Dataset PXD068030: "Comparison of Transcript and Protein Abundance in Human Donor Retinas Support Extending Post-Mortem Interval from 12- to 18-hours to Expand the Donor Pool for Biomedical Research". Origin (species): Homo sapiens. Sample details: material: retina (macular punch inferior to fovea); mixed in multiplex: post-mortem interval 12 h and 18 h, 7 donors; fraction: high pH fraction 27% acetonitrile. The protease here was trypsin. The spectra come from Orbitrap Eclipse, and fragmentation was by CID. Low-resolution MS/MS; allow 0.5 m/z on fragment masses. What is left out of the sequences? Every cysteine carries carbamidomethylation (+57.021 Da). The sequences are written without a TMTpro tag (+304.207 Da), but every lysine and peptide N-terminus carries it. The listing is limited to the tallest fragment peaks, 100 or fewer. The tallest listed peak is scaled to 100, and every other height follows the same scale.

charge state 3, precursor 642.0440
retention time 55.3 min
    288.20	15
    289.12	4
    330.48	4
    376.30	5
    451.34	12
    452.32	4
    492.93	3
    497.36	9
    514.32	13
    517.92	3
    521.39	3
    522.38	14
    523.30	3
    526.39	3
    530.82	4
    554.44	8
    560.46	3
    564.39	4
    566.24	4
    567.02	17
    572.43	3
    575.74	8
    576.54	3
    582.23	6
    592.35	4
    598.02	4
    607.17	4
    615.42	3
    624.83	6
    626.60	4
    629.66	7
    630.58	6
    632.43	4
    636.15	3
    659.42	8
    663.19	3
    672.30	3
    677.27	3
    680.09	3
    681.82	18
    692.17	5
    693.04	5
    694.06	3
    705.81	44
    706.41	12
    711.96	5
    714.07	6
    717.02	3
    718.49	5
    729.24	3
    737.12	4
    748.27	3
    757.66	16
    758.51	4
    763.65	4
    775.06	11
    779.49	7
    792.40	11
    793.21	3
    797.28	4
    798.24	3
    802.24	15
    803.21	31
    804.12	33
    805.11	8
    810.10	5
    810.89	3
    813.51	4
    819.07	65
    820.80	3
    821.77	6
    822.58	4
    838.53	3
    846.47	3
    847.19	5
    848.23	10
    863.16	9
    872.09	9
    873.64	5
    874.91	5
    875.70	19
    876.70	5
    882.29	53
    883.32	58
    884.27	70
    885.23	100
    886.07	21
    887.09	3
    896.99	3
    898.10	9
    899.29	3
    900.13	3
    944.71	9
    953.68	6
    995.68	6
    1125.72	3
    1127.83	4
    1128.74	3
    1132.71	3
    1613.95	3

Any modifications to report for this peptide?
No.

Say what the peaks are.
288.20 = y2 +IR, 514.32 = y4 +PE, 1132.71 = y6 +WK, 567.02 = y6 2+, 718.49 = y9 2+ +SSE, 775.06 = y10 2+ +L, 376.30 = b1 +A, 792.40 = b5, 705.81 = b7 2+ +WK, 819.07 = b9 2+ +PE, 875.70 = b10 2+ +I, 497.36 = y4-NH3, 793.21 = b5 13C

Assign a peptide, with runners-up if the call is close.
ALSSEWKPEIR
Confidence: confident
Runners-up: none found